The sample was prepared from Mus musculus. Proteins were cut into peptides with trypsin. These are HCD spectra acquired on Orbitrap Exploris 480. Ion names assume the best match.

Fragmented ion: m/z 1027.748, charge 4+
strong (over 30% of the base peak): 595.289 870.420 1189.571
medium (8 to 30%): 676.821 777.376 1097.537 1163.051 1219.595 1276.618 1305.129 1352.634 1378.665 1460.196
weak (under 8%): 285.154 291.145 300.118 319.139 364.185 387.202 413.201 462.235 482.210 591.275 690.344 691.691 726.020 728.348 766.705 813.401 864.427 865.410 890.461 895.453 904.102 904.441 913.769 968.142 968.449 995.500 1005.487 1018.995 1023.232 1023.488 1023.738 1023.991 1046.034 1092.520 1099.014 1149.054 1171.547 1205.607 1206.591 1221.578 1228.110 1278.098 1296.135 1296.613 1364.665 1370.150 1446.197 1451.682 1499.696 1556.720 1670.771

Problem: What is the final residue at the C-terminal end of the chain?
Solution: Lysine, K.

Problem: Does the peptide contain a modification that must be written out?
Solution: No.

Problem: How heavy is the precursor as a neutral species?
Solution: With 1.00728 as the proton mass, (m/z − 1.00728) × 4 = 4106.963 Da.

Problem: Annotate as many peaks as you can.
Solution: 285.154 (internal-ING), 300.118 (internal-PSD), 319.139 (internal-NGF), 364.185 (b3), 413.201 (internal-PSDI), 462.235 (y3), 591.275 (y4), 595.289 (y10²⁺), 676.821 (y11²⁺), 690.344 (y5), 728.348 (b7-H2O), 777.376 (y6), 813.401 (b22³⁺), 870.420 (b24³⁺), 890.461 (y7), 895.453 (b16²⁺), 995.500 (b18²⁺), 1005.487 (y8), 1023.232 (precursor-H2O⁴⁺), 1023.488 (precursor-NH3⁴⁺), 1023.738 (precursor-NH3⁴⁺ isotope), 1023.991 (precursor-NH3⁴⁺ 2nd isotope), 1046.034 (b19²⁺), 1092.520 (y9), 1097.537 (b20²⁺), 1163.051 (b21²⁺), 1189.571 (y10), 1219.595 (b22²⁺), 1276.618 (b23²⁺), 1296.135 (b24-H2O²⁺), 1296.613 (b24-NH3²⁺), 1305.129 (b24²⁺), 1352.634 (y11), 1370.150 (b25-NH3²⁺), 1378.665 (b25²⁺), 1451.682 (b26-NH3²⁺), 1460.196 (b26²⁺), 1499.696 (y12), 1556.720 (y13), 1670.771 (y14)

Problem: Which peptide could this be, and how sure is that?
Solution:
  VYTMGPPREELSSRSVSLTCMINGFYPSDISVEWEK (confidence 0.99)

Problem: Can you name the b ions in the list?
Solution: b3, b16, b18, b19, b20, b21, b22, b23, b24, b25 and b26.